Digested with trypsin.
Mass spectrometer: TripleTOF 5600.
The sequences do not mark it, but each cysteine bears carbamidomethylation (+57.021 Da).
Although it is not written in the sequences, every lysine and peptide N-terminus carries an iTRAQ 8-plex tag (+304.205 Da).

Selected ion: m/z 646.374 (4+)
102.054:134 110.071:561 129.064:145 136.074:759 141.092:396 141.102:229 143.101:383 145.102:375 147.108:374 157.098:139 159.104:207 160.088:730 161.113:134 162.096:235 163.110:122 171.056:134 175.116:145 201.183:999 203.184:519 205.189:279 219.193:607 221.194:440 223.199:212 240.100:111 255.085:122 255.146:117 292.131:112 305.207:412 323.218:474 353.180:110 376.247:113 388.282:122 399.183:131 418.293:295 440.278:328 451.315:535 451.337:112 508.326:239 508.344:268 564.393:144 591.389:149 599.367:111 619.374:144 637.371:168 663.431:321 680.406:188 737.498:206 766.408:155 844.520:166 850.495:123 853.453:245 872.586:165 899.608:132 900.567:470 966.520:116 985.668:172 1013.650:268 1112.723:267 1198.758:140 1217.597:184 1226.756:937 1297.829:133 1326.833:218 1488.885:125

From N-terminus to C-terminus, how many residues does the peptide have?
Peptide length = 14 residues.

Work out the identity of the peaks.
451.32,y1
508.34,y2
637.37,y3
766.41,y4
853.45,y5
966.52,y6
737.50,b1
900.57,b2
1013.65,b3
1112.72,b4
1226.76,b5
663.43,b6 2+
1488.89,b7
619.37,y3-H2O
872.59,a2
985.67,a3
1198.76,a5
102.05,immonium E
136.07,immonium Y

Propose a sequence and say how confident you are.
KYIVNVYQISEEGK - 0.99

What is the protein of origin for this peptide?
Fibronectin (Fn1, P11276), residues 784 to 797.

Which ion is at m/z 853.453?
The annotation at m/z 853.453 is y5, which stands for the last 5 residues (SEEGK), charge 1+.

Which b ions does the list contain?
b1, b2, b3, b4, b5, b6 and b7.